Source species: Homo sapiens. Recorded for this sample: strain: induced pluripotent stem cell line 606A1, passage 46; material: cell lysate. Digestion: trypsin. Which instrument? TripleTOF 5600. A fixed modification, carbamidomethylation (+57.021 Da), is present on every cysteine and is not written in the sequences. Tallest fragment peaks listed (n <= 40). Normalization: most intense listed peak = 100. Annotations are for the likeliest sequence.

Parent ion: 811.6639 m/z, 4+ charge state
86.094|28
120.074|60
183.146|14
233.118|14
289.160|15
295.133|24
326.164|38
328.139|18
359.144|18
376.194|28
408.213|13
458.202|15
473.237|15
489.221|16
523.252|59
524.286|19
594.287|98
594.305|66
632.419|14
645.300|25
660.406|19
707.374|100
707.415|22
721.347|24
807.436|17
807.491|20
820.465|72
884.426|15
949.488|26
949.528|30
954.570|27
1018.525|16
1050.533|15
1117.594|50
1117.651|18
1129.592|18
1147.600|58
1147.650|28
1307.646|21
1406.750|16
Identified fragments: 289.160 -> y2 | 376.194 -> y3 | 594.305 -> y5 | 707.374 -> y6 | 820.465 -> y7 | 949.528 -> y8 | 1147.600 -> y10 | 1307.646 -> y11 | 660.406 -> b6 | 807.491 -> b7 | 1117.594 -> b9 | 1129.592 -> y10-H2O | 473.237 -> PLDF internal | 86.094 -> Imm-L/I
Candidates: {"GKYVVLFFYPLDFTFVCPTEIIAFSNR": 0.90}
Mass error: -7.7 ppm
Share of listed intensity explained: 45%
Cleavages seen: 11 of 26
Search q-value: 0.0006
From protein: Peroxiredoxin-2 (PRDX2, P32119)
Organism: Homo sapiens
Order taken from the database: G1-L6, F8-Y9, P10-V16, P18-T19, A23-F24, N26-R27